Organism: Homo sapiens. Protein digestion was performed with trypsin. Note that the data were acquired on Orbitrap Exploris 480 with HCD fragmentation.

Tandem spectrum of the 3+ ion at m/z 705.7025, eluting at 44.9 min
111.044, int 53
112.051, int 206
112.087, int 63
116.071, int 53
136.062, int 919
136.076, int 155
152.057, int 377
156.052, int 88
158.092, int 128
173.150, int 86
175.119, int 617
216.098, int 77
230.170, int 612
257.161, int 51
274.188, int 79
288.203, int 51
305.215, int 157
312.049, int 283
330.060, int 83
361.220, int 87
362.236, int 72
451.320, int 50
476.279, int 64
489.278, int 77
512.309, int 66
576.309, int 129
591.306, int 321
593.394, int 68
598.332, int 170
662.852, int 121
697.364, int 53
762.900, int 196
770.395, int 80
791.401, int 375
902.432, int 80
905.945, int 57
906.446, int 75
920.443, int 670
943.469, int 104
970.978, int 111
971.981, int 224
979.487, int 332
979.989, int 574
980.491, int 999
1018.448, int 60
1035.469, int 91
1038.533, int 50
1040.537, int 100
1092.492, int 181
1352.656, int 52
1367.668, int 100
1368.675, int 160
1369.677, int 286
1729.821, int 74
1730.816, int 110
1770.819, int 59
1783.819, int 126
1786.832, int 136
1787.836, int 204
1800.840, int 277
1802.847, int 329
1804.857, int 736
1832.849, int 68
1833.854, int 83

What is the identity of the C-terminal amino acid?
R, arginine.

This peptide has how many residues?
Residues: 14.

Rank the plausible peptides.
1. (tmtpro)-GNDK(tmtpro)GDESQSQSVR (prob. 99%)

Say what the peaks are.
112.087 (immonium R-NH3); 158.092 (y1-NH3); 175.119 (y1); 257.161 (y2-NH3); 274.188 (y2); 305.215 (cleaved tag); 361.220 (y3); 362.236 (b1); 476.279 (b2); 489.278 (y4); 512.309 (b4++); 576.309 (y5); 591.306 (b3); 598.332 (b6++); 662.852 (b7++); 697.364 (b8-H2O++); 762.900 (y11++); 770.395 (b9++); 791.401 (y7); 902.432 (y8-H2O); 920.443 (y8); 1018.448 (y9-NH3); 1035.469 (y9); 1092.492 (y10)